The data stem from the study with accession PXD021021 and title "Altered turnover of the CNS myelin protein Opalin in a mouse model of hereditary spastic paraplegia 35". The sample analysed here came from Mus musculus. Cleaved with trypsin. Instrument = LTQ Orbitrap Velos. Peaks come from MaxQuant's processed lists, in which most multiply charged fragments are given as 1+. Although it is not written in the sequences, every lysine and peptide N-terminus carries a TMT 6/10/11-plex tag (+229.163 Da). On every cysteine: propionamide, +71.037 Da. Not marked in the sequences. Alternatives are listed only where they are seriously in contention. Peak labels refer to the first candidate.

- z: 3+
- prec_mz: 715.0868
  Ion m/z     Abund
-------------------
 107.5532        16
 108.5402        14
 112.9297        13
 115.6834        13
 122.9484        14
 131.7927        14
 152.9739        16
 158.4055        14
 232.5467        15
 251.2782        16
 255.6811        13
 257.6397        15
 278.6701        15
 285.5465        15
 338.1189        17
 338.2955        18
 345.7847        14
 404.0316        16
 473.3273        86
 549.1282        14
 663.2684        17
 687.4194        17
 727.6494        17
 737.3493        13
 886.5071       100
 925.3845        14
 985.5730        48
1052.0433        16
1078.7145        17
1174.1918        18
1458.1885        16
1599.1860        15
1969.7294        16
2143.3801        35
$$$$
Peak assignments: 473.3273 is y2 +PK | 886.5071 is b6 | 985.5730 is b7 +V
Best candidate: TLLEEAVPLSCTLPK
Certainty: weak
Measured neutral mass: 2142.239 Da